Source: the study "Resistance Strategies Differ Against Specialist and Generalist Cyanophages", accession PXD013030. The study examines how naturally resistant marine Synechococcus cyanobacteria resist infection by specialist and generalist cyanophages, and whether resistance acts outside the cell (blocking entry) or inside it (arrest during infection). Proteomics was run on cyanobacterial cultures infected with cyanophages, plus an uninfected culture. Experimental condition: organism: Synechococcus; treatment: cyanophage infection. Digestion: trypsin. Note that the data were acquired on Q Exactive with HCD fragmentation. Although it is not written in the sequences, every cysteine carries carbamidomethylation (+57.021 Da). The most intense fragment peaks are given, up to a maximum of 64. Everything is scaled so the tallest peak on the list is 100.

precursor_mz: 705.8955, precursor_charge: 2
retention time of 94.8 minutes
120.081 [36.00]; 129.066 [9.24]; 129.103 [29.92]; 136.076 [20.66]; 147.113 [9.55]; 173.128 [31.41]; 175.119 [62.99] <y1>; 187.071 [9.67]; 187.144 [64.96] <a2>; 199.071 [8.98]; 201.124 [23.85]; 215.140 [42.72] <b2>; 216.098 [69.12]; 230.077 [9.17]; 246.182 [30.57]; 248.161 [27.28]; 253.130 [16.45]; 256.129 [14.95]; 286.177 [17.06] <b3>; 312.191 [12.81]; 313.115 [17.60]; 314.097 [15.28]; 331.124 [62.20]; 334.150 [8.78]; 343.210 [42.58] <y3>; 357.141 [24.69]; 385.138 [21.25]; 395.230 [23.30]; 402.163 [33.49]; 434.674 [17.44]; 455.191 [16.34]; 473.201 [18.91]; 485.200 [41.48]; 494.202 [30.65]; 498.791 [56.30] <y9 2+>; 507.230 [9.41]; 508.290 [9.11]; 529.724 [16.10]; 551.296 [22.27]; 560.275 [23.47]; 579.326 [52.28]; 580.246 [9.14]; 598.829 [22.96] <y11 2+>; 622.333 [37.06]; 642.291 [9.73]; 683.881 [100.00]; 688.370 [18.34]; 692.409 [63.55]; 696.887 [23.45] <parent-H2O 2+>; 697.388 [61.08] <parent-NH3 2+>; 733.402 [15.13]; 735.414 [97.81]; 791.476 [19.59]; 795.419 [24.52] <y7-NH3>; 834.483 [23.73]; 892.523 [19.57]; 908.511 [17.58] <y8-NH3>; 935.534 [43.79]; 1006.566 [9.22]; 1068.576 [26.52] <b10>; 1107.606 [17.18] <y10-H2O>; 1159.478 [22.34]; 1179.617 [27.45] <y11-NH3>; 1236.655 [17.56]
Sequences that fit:
1. TIAEAINQARPAR | 90%
Modified residues: none
Molecular formula: C59H103N21O19
Calculated mass: 1409.7739 Da
Precursor error: +1.8 ppm
Share of listed intensity explained: 28%
Order taken from the database: T1-I2, A5-R10, P11-A12